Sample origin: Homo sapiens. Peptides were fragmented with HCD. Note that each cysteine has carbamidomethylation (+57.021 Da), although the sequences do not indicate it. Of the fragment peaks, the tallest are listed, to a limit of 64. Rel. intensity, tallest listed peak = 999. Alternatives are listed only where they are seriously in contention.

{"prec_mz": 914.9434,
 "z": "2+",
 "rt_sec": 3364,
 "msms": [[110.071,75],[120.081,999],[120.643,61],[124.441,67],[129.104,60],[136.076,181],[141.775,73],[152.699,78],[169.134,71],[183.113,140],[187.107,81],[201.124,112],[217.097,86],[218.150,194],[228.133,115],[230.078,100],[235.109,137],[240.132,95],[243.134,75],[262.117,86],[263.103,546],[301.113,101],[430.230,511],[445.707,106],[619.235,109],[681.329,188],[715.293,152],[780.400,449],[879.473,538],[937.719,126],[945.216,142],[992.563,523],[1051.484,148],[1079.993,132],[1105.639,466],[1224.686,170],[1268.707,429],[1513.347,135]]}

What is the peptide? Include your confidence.
- EDNAMYLLVVNHPDAK [90%]

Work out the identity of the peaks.
110.071,imm. H
129.104,y1-H2O+
136.076,imm. Y
201.124,y2-NH3+
218.150,y2+
230.078,int DN
301.113,int DNA
430.230,y4+
681.329,y6+
780.400,y7+
879.473,y8+
992.563,y9+
1105.639,y10+
1268.707,y11+